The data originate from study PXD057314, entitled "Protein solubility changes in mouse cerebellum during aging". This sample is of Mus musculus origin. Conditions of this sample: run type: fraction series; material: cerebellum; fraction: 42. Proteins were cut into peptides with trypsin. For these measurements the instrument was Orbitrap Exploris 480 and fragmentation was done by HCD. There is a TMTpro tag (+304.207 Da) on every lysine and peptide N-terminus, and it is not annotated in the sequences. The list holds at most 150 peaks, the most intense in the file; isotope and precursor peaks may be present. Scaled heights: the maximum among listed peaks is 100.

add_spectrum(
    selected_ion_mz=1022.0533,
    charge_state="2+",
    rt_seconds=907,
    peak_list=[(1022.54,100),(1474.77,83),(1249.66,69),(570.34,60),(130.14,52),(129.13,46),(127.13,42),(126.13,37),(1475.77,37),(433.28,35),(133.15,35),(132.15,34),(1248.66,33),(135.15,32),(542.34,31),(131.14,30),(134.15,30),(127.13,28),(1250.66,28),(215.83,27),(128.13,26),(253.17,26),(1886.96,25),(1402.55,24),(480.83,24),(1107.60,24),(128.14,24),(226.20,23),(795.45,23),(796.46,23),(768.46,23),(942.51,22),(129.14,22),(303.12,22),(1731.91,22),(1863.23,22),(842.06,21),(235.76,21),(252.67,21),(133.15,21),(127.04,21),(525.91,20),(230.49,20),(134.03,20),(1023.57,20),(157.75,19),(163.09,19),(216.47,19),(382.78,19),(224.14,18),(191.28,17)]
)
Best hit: QHPQPPPAQNQNQVR (60%)
Neutral mass: 2042.092 Da
Assignments: reporter ion (126.13) | reporter ion (127.13) | reporter ion (127.13) | reporter ion (128.13) | reporter ion (128.14) | reporter ion (129.13) | reporter ion (129.14) | reporter ion (130.14) | reporter ion (131.14) | reporter ion (132.15) | reporter ion (133.15) | reporter ion (133.15) | reporter ion (134.15) | reporter ion (135.15) | b1 (433.28) | a2 (542.34) | b2 (570.34) | b4 (795.45) | b4 isotope (796.46) | y11 (1248.66)